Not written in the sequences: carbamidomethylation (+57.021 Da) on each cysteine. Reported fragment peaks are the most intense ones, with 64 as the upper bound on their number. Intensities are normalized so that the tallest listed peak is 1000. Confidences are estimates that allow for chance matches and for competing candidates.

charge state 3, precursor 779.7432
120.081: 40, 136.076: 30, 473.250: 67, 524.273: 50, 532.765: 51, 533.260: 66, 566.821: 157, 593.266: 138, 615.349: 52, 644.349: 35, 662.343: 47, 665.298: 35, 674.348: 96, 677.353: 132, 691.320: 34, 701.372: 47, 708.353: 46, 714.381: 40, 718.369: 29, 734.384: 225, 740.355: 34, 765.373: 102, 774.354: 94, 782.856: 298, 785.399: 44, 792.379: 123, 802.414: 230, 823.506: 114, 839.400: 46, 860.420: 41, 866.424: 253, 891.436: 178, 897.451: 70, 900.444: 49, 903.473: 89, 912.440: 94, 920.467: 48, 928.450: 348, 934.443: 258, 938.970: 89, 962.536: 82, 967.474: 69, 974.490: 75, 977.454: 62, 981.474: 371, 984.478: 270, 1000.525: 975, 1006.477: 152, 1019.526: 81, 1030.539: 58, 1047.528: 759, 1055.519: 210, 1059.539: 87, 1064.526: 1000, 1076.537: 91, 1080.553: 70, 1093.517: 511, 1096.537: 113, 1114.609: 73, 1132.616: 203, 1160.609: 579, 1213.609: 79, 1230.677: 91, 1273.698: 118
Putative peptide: TEHPQPPFLLLPTTGCLM(+15.99)IR
Certainty: good
Mods: oxidation on M18 | Formula: C105H169N27O29S2 | Calculated mass: 2336.2021 Da | Explained intensity: 47% | Source protein: Arsenite-resistance protein 2 (BN1205_014150, A0A125YPX7) | Taxon: Toxoplasma gondii | Measured neutral mass: 2336.208 Da | Order not shown by the fragments: T1-Q5, P6-F8, C16-R20
Matched peaks: 1064.526 y9, 1000.525 y9-CH4SO, 1047.528 b9, 1160.609 b10, 934.443 b8, 866.424 y7, 1132.616 a10, 593.266 b5, 1273.698 b11, 765.373 y6, 903.473 y8-CH4SO, 1019.526 a9, 967.474 y8, 532.765 y9^2+, 524.273 b9^2+, 708.353 y5, 120.081 imm(F), 691.320 y5-NH3

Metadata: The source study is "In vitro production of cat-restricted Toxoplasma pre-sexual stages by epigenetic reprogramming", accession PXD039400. The study covers Homo sapiens and Toxoplasma gondii RH. The sample: strain: RH AP2XII-1 mAID / AP2XI-2 mAID; material: infected human foreskin fibroblast cells; genotype: AP2XII-1 and AP2XI-2 conditional double knockdown (auxin-inducible degron); treatment: indole-3-acetic acid (AP2 depletion); time: 48 h; medium: DMEM with 10% fetal bovine serum. Digestion: trypsin. MS/MS acquired on Q Exactive HF.